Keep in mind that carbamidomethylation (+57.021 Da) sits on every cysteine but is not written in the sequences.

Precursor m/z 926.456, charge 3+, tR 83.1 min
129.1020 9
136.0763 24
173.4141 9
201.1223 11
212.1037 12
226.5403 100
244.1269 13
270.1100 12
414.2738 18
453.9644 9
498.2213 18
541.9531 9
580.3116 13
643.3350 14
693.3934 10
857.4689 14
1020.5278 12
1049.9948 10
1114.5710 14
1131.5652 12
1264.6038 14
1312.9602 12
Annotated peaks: y4 at 414.27, y6 at 643.34, y8 at 857.47, y9 at 1020.53, y11 at 1264.60, b6 at 580.31, b7 at 693.39, b11 at 1131.57, y1-H2O at 129.10, y2-NH3 at 201.12, internal PDG at 270.11, internal PDGLD at 498.22, immonium Y at 136.08
Best match: LPSPNAISYSTPDGLDEYTLDNPVAK, 0.90
Calculated mass: 2776.3443 Da
Intensity explained: 49%
Neutral mass: 2776.346 Da
Order not fixed by the main ion series: L1-A6, S8-T11, P12-L15, D16-E17, T19-L20, D21-N22, P23-K26

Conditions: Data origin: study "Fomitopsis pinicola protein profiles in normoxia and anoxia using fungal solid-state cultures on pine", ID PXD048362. Organism of origin: Fomitopsis pinicola. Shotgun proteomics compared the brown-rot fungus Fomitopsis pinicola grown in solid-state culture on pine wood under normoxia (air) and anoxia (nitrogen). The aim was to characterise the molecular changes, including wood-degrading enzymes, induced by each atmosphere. Peptides were generated by digestion with trypsin. For these measurements the instrument was Orbitrap Exploris 480.